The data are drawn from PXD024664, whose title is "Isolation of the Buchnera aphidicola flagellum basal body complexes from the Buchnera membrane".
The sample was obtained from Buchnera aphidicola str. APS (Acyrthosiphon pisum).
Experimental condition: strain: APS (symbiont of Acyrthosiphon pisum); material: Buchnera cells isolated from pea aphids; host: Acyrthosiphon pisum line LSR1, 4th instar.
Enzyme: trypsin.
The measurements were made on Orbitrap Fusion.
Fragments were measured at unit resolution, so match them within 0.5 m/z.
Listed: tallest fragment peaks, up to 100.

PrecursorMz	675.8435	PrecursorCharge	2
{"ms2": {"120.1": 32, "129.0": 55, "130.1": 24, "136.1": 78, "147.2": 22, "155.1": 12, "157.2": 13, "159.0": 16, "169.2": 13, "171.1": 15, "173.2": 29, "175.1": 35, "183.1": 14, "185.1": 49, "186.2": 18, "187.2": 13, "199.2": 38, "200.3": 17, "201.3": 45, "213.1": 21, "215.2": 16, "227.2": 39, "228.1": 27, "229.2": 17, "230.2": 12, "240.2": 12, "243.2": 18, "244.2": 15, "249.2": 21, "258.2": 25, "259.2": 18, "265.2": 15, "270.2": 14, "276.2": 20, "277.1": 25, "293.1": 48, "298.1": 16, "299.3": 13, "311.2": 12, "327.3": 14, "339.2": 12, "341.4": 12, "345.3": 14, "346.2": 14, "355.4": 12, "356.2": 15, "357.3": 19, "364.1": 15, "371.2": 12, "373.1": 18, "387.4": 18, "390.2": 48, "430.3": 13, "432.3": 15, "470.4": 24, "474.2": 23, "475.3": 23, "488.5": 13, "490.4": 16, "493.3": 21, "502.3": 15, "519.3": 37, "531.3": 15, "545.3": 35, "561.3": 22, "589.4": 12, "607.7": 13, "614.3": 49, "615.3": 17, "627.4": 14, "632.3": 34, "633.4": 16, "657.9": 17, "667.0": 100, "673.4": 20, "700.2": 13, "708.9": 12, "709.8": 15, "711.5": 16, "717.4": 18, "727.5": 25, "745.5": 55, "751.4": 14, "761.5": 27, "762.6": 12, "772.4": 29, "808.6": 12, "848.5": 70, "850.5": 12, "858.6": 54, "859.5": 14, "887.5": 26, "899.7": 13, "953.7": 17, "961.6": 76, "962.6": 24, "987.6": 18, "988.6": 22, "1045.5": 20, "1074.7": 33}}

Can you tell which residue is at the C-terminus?
The residue is lysine (K).

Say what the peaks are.
y1 +K: 147.2
y2 +E: 276.2
y4 +NE: 519.3
y5 +I: 632.3
y6 +L: 745.5
y7 +I: 858.6
y8 +E: 987.6
b2 +EA: 201.3
b4 +YE: 493.3
y2-H2O: 258.2
y4-NH3: 502.3
y6-H2O: 727.5
b2-H2O: 183.1
b3-H2O: 346.2
b4-H2O: 475.3
a2: 173.2
precursor-H2O^2: 667.0
imm. Y: 136.1
y5+i: 633.4
y7+i: 859.5

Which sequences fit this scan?
EAYEILINEEK
Est. probability: 99%

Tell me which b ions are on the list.
b2 and b4.

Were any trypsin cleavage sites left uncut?
No missed cleavages.

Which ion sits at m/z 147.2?
m/z 147.2 is identified as y1, representing the last residue (K), charge 1+.